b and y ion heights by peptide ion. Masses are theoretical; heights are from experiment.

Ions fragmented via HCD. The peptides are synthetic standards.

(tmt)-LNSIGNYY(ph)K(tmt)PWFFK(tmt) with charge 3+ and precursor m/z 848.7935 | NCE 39
343.2543 [54] = b1 / 376.2757 [64] = y1 / 457.2972 [34] = b2 / 477.2760 [3] = y5^2+ / 523.3442 [56] = y2
544.3292 [39] = b3 / 655.9049 [20] = y6^2+ / 657.4133 [30] = b4 / 670.4125 [48] = y3 / 714.4348 [13] = b5
777.4197 [7] = y7^2+ / 796.4179 [58] = b9^2+ / 828.4777 [25] = b6 / 844.9443 [4] = b10^2+ / 856.4919 [17] = y4
858.9514 [10] = y8^2+ / 915.9728 [7] = y9^2+ / 937.9839 [6] = b11^2+ / 944.4836 [15] = y10^2+ / 953.5446 [100] = y5
991.5410 [10] = b7 / 1001.0256 [5] = y11^2+ / 1011.5182 [5] = b12^2+ / 1044.5416 [6] = y12^2+ / 1085.0524 [6] = b13^2+
1101.5631 [7] = y13^2+ / 1234.5707 [6] = b8 / 1310.8025 [2] = y6

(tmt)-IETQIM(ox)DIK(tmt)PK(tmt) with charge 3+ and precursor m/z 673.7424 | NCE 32
343.2543 [12] = b1 / 376.2757 [7] = y1 / 415.7968 [8] = y3^2+ / 472.3389 [100] = y4^2+ / 473.3285 [44] = y2
529.8524 [9] = y5^2+ / 573.3445 [6] = b3 / 603.3701 [2] = y6^2+ / 659.9120 [1] = y7^2+ / 701.4031 [12] = b4
723.9413 [2] = y8^2+ / 773.9494 [19] = b9^2+ / 774.4652 [17] = y9^2+ / 814.4872 [8] = b5 / 830.5864 [7] = y3
838.9865 [7] = y10^2+ / 943.6705 [3] = y4 / 1058.6974 [3] = y5 / 1076.5496 [18] = b7 / 1189.6335 [2] = b8
1205.7328 [1] = y6

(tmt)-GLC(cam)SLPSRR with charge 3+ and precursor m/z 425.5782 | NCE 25
166.1137 [2] = y2^2+ / 175.1190 [41] = y1 / 258.1561 [58] = y4^2+ / 287.1917 [5] = b1 / 314.6981 [8] = y5^2+
331.2201 [1] = y2 / 358.2141 [5] = y6^2+ / 400.2757 [18] = b2 / 418.2521 [6] = y3 / 438.2294 [2] = y7^2+
515.3049 [90] = y4 / 550.8078 [28] = b8^2+ / 560.3064 [83] = b3 / 628.3889 [2] = y5 / 647.3384 [100] = b4
715.4210 [2] = y6 / 760.4225 [23] = b5 / 944.5073 [1] = b7

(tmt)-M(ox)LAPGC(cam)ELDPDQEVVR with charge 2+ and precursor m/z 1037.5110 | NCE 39
175.1190 [16] = y1 / 274.1874 [2] = y2 / 373.2558 [8] = y3 / 377.2056 [15] = b1 / 490.2897 [11] = b2
502.2984 [2] = y4 / 561.3268 [13] = b3 / 630.3569 [48] = y5 / 745.3839 [1] = y6 / 842.4366 [100] = y7
957.4636 [2] = y8 / 1070.5476 [2] = y9 / 1232.5852 [2] = b9 / 1416.6423 [1] = y12 / 1513.6952 [8] = y13
1584.7323 [1] = y14

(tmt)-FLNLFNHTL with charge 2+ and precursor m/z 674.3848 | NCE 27
233.1496 [6] = y2 / 370.2085 [15] = y3 / 377.2386 [2] = b1 / 484.2514 [6] = y4 / 490.3227 [2] = b2
558.3136 [64] = b7^2+ / 604.3656 [4] = b3 / 608.8375 [100] = b8^2+ / 631.3198 [2] = y5 / 717.4497 [10] = b4
864.5181 [14] = b5 / 978.5610 [36] = b6 / 1115.6199 [4] = b7

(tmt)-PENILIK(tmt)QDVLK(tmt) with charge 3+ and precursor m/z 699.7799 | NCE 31
376.2757 [23] = y1 / 456.2656 [15] = b2 / 489.3598 [15] = y2 / 570.3085 [8] = b3 / 588.4282 [54] = y3
594.8895 [23] = y6^2+ / 633.9129 [23] = b7^2+ / 651.4315 [15] = y7^2+ / 683.3926 [15] = b4 / 697.9422 [15] = b8^2+
703.4551 [15] = y4 / 707.9735 [15] = y8^2+ / 755.4557 [100] = b9^2+ / 764.5156 [8] = y9^2+ / 796.4766 [15] = b5
804.9899 [23] = b10^2+ / 821.5370 [23] = y10^2+ / 831.5137 [15] = y5 / 861.5319 [23] = b11^2+ / 909.5607 [8] = b6

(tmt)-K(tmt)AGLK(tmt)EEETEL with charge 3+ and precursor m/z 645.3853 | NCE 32
132.1019 [36] = y1 / 261.1445 [9] = y2 / 294.2177 [55] = b1^2+ / 329.7362 [55] = b2^2+ / 358.2470 [36] = b3^2+
362.1922 [9] = y3 / 414.7890 [27] = b4^2+ / 593.4180 [45] = b5^2+ / 657.9393 [45] = b6^2+ / 722.4606 [64] = b7^2+
786.9819 [100] = b8^2+ / 837.5057 [64] = b9^2+ / 902.0270 [55] = b10^2+ / 1106.5779 [18] = y7 / 1276.6833 [9] = y9
1347.7205 [9] = y10

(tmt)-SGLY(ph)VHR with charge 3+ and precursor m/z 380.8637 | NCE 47
156.5926 [10] = y2^2+ / 175.1190 [79] = y1 / 312.1779 [30] = y2 / 317.2022 [64] = b1 / 374.2237 [100] = b2
411.2463 [13] = y3 / 487.3078 [18] = b3 / 654.2759 [2] = y4

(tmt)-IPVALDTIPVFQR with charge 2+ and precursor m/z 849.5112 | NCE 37
175.1190 [14] = y1 / 303.1775 [2] = y2 / 343.2543 [88] = b1 / 440.3070 [3] = b2 / 450.2459 [3] = y3
539.3754 [7] = b3 / 610.4125 [7] = b4 / 646.3671 [24] = y5 / 678.3877 [1] = y12^2+ / 723.4966 [3] = b5
759.4512 [6] = y6 / 838.5236 [9] = b6 / 860.4988 [40] = y7 / 939.5712 [8] = b7 / 975.5258 [11] = y8
1052.6553 [6] = b8 / 1088.6099 [8] = y9 / 1159.6470 [14] = y10 / 1248.7765 [1] = b10 / 1258.7155 [5] = y11
1355.7682 [100] = y12